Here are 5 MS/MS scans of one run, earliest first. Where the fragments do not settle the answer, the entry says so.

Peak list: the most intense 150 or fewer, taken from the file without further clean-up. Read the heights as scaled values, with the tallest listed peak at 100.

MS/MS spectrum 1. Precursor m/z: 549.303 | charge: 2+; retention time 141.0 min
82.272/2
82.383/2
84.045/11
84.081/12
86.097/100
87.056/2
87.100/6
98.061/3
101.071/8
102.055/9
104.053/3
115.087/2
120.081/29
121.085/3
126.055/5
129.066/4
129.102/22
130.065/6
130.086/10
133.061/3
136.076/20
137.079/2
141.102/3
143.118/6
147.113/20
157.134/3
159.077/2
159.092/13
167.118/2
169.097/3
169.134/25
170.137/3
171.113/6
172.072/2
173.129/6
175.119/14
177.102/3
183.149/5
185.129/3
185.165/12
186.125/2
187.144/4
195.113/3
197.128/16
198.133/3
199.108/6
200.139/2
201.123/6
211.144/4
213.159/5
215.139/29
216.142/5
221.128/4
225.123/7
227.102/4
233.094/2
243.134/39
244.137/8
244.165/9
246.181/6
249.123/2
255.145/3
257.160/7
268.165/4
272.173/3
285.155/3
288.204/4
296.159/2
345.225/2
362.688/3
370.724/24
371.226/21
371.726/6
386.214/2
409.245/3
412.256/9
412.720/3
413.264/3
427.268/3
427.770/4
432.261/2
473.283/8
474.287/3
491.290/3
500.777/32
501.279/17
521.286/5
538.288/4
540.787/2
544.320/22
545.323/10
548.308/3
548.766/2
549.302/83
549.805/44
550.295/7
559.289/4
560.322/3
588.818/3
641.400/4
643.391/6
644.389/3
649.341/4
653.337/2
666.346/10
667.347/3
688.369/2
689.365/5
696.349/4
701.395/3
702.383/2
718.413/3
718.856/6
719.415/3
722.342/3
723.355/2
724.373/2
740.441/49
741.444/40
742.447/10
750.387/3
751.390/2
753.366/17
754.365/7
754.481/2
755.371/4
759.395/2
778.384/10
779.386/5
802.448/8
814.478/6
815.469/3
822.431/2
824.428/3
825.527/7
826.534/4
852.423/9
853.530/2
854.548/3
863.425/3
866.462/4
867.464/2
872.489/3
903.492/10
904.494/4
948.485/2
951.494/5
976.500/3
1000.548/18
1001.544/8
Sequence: PPTIEQWVK [very strong]
PTMs: none
Molecular formula: C52H80N12O14
Matched intensity: 40%
Neutral mass: 1096.591 Da
Cleavage: one end was not made by the enzyme
Order taken from the database: none
Fragment matches: 84.045 imm E-H2O, 84.081 imm K-NH3, 86.097 imm L/I, 87.100 imm L/I 13C, 101.071 imm Q, 102.055 imm E, 129.102 y(1)-H2O, 130.086 y(1)-NH3, 147.113 y(1), 159.092 imm W, 167.118 a(2), 177.102 b(2)-H2O, 195.113 b(2), 246.181 y(2), 268.165 a(3), 296.159 b(3), 409.245 b(4), 432.261 y(3), 500.777 y(8)++, 501.279 y(8)++ 13C, 538.288 b(5), 540.787 parent-NH3++, 549.302 parent++, 549.805 parent++ 13C, 560.322 y(4), 666.346 b(6), 667.347 b(6) 13C, 689.365 y(5), 755.371 int(PTIEQW), 802.448 y(6), 824.428 a(7), 852.423 b(7), 903.492 y(7), 904.494 y(7) 13C, 951.494 b(8), 1000.548 y(8), 1001.544 y(8) 13C

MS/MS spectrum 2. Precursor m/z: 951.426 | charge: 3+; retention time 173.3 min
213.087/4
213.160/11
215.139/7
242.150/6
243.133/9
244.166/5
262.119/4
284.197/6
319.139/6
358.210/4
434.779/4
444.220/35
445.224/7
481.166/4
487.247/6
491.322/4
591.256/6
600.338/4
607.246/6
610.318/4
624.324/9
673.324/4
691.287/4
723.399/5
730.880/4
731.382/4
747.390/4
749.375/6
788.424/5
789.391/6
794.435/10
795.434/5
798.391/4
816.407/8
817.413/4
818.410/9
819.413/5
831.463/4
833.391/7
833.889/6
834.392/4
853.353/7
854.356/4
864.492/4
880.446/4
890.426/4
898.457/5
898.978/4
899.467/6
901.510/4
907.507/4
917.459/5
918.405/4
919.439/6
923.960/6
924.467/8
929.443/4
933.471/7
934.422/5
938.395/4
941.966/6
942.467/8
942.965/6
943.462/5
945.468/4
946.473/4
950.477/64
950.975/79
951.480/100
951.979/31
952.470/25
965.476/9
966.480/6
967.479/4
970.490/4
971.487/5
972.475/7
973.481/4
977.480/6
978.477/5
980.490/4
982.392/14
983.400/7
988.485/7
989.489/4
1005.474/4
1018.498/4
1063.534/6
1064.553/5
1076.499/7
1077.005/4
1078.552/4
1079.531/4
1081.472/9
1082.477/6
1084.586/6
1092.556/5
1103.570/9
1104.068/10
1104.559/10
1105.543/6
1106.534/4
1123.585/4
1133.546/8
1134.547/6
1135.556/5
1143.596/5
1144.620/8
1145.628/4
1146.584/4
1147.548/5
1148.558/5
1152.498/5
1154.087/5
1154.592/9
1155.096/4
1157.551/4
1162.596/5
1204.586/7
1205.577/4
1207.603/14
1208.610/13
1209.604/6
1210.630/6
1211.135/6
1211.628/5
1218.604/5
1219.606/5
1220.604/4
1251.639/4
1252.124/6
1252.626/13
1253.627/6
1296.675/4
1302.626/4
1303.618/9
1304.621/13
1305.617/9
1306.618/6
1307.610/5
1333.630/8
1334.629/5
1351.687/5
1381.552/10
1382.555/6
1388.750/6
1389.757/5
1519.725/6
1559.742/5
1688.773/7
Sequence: unassigned
Neutral mass: 2851.256 Da

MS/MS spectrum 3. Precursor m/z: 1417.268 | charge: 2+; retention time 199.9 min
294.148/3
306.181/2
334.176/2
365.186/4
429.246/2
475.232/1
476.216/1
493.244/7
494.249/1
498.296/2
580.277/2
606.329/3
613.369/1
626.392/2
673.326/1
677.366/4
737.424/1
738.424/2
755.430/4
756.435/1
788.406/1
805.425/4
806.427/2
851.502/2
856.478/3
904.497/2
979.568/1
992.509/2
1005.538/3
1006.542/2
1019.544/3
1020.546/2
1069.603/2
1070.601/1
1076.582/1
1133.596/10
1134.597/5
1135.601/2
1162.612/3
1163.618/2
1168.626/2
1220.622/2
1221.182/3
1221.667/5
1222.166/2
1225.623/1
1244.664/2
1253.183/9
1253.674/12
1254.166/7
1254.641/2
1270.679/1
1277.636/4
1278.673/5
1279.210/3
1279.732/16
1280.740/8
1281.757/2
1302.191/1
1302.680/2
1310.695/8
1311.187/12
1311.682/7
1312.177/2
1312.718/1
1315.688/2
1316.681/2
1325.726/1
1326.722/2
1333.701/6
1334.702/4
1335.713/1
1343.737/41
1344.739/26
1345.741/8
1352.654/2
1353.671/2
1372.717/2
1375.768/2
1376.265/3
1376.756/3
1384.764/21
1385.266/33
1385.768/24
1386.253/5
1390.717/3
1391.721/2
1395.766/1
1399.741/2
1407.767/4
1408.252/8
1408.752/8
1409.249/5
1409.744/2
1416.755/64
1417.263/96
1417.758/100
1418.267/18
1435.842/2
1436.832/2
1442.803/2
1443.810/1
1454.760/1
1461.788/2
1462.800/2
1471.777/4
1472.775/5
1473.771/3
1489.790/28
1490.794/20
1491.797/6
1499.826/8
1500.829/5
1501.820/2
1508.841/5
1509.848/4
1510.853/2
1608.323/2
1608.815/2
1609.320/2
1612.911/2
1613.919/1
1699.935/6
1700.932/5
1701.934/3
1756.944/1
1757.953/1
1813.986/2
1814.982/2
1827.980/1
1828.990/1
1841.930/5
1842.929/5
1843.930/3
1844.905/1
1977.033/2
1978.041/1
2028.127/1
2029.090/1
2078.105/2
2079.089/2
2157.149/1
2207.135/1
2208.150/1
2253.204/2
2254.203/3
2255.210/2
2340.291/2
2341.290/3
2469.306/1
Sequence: VLN[+0.9840]GLKETYNSLGVPIGATVQAIQAM[+15.9949]K picked at isotope +1 [strong]
PTMs: deamidation on N3 and oxidation on M26
Molecular formula: C125H210N32O40S
Matched intensity: 56%
Neutral mass: 2832.521 Da (M+1 peak)
Order taken from the database: V1-L2, G4-L5, P15-I16, M26-K27
Fragment matches: 294.148 y(2), 365.186 y(3), 429.246 y(4)-CH4SO, 475.232 y(4)-H2O, 476.216 y(4)-NH3, 493.244 y(4), 494.249 y(4) 13C, 498.296 b(5), 606.329 y(5), 613.369 y(6)-CH4SO, 626.392 b(6), 677.366 y(6), 737.424 b(7)-H2O, 738.424 b(7)-H2O 13C, 755.430 b(7), 756.435 b(7) 13C, 788.406 y(7)-NH3, 805.425 y(7), 806.427 y(7) 13C, 856.478 b(8), 904.497 y(8), 1005.538 y(9), 1006.542 y(9) 13C, 1019.544 b(9), 1020.546 b(9) 13C, 1069.603 y(11)-CH4SO, 1070.601 y(11)-CH4SO 13C, 1076.582 y(10), 1133.596 b(10), 1134.597 b(10) 13C, 1135.601 b(10) 13C2, 1220.622 b(11), 1221.182 y(24)-CH4SO++, 1244.664 y(24)-NH3++, 1253.183 y(24)++, 1253.674 y(24)++ 13C, 1254.166 y(24)++ 13C2, 1279.732 y(13)-CH4SO, 1280.740 y(13)-CH4SO 13C, 1302.191 y(25)-NH3++, 1310.695 y(25)++, 1311.187 y(25)++ 13C, 1311.682 y(25)++ 13C2, 1312.177 y(25)++ 13C3, 1315.688 b(12)-H2O, 1316.681 b(12)-NH3, 1325.726 y(13)-H2O, 1326.722 y(13)-NH3, 1333.701 b(12), 1334.702 b(12) 13C, 1335.713 b(12) 13C2, 1343.737 y(13), 1344.739 y(13) 13C, 1345.741 y(13) 13C2, 1372.717 b(13)-H2O, 1384.764 parent-CH4SO++, 1385.266 parent-CH4SO++ 13C, 1385.768 parent-CH4SO++ 13C2, 1390.717 b(13), 1391.721 b(13) 13C, 1407.767 parent-H2O++, 1408.252 parent-NH3++, 1408.752 parent-NH3++ 13C, 1409.249 parent-NH3++ 13C2, 1409.744 parent-NH3++ 13C3, 1442.803 y(14), 1443.810 y(14) 13C, 1461.788 a(14), 1462.800 a(14) 13C, 1471.777 b(14)-H2O, 1472.775 b(14)-NH3, 1473.771 b(14)-NH3 13C, 1489.790 b(14), 1490.794 b(14) 13C, 1491.797 b(14) 13C2, 1499.826 y(15), 1500.829 y(15) 13C, 1501.820 y(15) 13C2, 1612.911 y(16), 1613.919 y(16) 13C, 1699.935 b(16), 1700.932 b(16) 13C, 1701.934 b(16) 13C2, 1756.944 b(17), 1757.953 b(17) 13C, 1813.986 y(18), 1814.982 y(18) 13C, 1827.980 b(18), 1828.990 b(18) 13C, 1977.033 y(19), 1978.041 y(19) 13C, 2028.127 b(20), 2078.105 y(20), 2207.135 y(21), 2208.150 y(21) 13C, 2340.291 b(23), 2341.290 b(23) 13C

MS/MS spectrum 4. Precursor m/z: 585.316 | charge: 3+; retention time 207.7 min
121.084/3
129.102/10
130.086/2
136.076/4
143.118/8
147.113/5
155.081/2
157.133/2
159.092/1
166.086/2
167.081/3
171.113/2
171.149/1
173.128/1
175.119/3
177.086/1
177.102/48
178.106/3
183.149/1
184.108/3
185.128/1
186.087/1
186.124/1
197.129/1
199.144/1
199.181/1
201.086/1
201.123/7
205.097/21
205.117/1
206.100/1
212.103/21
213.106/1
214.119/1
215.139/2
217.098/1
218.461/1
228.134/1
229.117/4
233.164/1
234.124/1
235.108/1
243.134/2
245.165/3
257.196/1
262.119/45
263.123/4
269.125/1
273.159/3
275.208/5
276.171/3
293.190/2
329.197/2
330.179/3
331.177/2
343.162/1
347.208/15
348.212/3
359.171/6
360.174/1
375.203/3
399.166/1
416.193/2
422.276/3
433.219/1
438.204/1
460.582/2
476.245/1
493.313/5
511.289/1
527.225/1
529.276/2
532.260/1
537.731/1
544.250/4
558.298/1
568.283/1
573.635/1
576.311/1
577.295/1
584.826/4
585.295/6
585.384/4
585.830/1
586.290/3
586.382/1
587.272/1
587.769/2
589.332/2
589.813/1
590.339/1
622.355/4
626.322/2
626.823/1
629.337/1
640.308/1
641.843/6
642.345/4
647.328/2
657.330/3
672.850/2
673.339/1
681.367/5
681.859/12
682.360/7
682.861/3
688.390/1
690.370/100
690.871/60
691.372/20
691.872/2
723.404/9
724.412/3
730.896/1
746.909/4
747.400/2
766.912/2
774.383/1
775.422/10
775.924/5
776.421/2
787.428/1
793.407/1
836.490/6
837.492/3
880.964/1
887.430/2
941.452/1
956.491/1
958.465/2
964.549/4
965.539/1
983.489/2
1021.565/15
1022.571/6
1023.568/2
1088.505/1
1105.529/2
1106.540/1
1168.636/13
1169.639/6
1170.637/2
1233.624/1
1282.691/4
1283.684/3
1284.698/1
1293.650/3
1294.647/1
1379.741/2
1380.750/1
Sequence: GFGLPNFGQLTEAFKK [very strong]
PTMs: none
Molecular formula: C83H124N20O22
Matched intensity: 80%
Neutral mass: 1752.926 Da
Cleavage: one end was not made by the enzyme
Order taken from the database: G1-F2
Fragment matches: 129.102 y(1)-H2O, 130.086 y(1)-NH3, 143.118 int(GL-CO), 147.113 y(1), 171.113 int(GL), 177.102 a(2), 178.106 a(2) 13C, 184.108 int(PN-CO), 186.087 int(GQ), 197.129 int(LT-H2O), 201.086 int(EA), 205.097 b(2), 206.100 b(2) 13C, 212.103 int(PN), 213.106 int(PN) 13C, 215.139 int(LT), 234.124 a(3), 257.196 y(2)-H2O, 262.119 b(3), 263.123 b(3) 13C, 275.208 y(2), 276.171 int(FK), 347.208 a(4), 348.212 a(4) 13C, 359.171 int(PNF), 360.174 int(PNF) 13C, 375.203 b(4), 416.193 int(PNFG), 422.276 y(3), 493.313 y(4), 511.289 y(9)++, 544.250 int(PNFGQ), 568.283 b(6)-H2O, 576.311 y(10)-NH3++, 622.355 y(5), 641.843 y(11)++, 642.345 y(11)++ 13C, 681.367 y(12)-H2O++, 681.859 y(12)-NH3++, 682.360 y(12)-NH3++ 13C, 682.861 y(12)-NH3++ 13C2, 690.370 y(12)++, 690.871 y(12)++ 13C, 691.372 y(12)++ 13C2, 691.872 y(12)++ 13C3, 723.404 y(6), 724.412 y(6) 13C, 746.909 y(13)++, 766.912 y(14)-NH3++, 775.422 y(14)++, 775.924 y(14)++ 13C, 776.421 y(14)++ 13C2, 836.490 y(7), 837.492 y(7) 13C, 964.549 y(8), 1021.565 y(9), 1022.571 y(9) 13C, 1023.568 y(9) 13C2, 1168.636 y(10), 1169.639 y(10) 13C, 1170.637 y(10) 13C2, 1379.741 y(12), 1380.750 y(12) 13C

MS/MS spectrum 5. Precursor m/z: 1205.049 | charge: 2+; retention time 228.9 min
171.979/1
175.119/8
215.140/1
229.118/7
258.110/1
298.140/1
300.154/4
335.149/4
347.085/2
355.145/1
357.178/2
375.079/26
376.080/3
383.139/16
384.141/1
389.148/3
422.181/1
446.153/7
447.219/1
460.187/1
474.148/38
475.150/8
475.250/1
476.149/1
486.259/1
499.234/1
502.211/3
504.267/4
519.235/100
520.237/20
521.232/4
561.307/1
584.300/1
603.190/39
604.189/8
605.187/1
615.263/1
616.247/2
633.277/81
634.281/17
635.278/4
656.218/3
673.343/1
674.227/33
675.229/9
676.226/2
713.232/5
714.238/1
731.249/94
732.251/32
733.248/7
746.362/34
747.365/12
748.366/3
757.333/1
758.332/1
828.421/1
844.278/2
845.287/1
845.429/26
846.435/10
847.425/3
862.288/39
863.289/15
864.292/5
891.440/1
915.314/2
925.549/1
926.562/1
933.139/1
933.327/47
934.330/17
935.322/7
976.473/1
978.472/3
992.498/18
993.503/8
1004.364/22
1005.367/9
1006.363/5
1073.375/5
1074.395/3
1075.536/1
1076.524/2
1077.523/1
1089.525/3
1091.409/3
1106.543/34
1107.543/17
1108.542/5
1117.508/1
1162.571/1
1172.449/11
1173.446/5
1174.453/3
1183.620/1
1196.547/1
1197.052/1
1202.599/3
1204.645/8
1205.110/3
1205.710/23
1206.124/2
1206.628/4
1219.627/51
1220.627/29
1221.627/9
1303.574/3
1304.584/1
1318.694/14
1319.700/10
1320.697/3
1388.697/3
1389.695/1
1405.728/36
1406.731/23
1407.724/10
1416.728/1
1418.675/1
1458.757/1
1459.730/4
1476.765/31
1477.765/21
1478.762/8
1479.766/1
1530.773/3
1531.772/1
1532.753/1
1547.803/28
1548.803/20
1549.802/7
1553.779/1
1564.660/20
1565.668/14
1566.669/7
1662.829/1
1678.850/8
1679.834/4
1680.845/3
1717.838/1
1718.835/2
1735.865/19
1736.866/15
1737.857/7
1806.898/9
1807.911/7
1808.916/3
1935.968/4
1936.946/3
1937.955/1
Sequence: C[+39.9949]AC[+57.0215]VEAGMAASVLNFVINPSC[+57.0215]R [moderate]
Neutral mass: 2408.083 Da
Fragment matches: 175.119 y(1), 229.118 int(VE), 258.110 int(EAG), 300.154 int(VEA), 335.149 y(2), 347.085 a(3), 357.178 int(VEAG), 375.079 b(3), 376.080 b(3) 13C, 389.148 int(C[+57.0215]VE), 422.181 y(3), 446.153 a(4), 460.187 int(AC[+57.0215]VE), 474.148 b(4), 475.150 b(4) 13C, 502.211 y(4)-NH3, 519.235 y(4), 520.237 y(4) 13C, 603.190 b(5), 604.189 b(5) 13C, 615.263 y(5)-H2O, 616.247 y(5)-NH3, 633.277 y(5), 634.281 y(5) 13C, 656.218 b(6)-H2O, 674.227 b(6), 675.229 b(6) 13C, 713.232 b(7)-H2O, 714.238 b(7)-H2O 13C, 731.249 b(7), 732.251 b(7) 13C, 733.248 b(7) 13C2, 746.362 y(6), 747.365 y(6) 13C, 748.366 y(6) 13C2, 844.278 b(8)-H2O, 845.287 b(8)-H2O 13C, 845.429 y(7), 846.435 y(7) 13C, 862.288 b(8), 863.289 b(8) 13C, 864.292 b(8) 13C2, 915.314 b(9)-H2O, 933.327 b(9), 934.330 b(9) 13C, 992.498 y(8), 993.503 y(8) 13C, 1004.364 b(10), 1005.367 b(10) 13C, 1006.363 b(10) 13C2, 1089.525 y(9)-NH3, 1106.543 y(9), 1107.543 y(9) 13C, 1108.542 y(9) 13C2, 1172.449 b(12)-H2O, 1173.446 b(12)-H2O 13C, 1174.453 b(12)-H2O 13C2, 1202.599 y(10)-NH3, 1219.627 y(10), 1220.627 y(10) 13C, 1221.627 y(10) 13C2, 1318.694 y(11), 1319.700 y(11) 13C, 1320.697 y(11) 13C2, 1388.697 y(12)-NH3, 1389.695 y(12)-NH3 13C, 1405.728 y(12), 1406.731 y(12) 13C, 1407.724 y(12) 13C2, 1458.757 y(13)-H2O, 1459.730 y(13)-NH3, 1476.765 y(13), 1477.765 y(13) 13C, 1478.762 y(13) 13C2, 1479.766 y(13) 13C3, 1530.773 y(14)-NH3, 1531.772 y(14)-NH3 13C, 1547.803 y(14), 1548.803 y(14) 13C, 1549.802 y(14) 13C2, 1564.660 b(15), 1565.668 b(15) 13C, 1566.669 b(15) 13C2, 1678.850 y(15), 1717.838 y(16)-H2O, 1718.835 y(16)-NH3, 1735.865 y(16), 1736.866 y(16) 13C, 1737.857 y(16) 13C2, 1806.898 y(17), 1807.911 y(17) 13C, 1808.916 y(17) 13C2

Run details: Sample details: organism: Synechococcus; treatment: cyanophage infection. Proteolysis: trypsin. The fragmentation method was HCD, and the measurements were made on Q Exactive.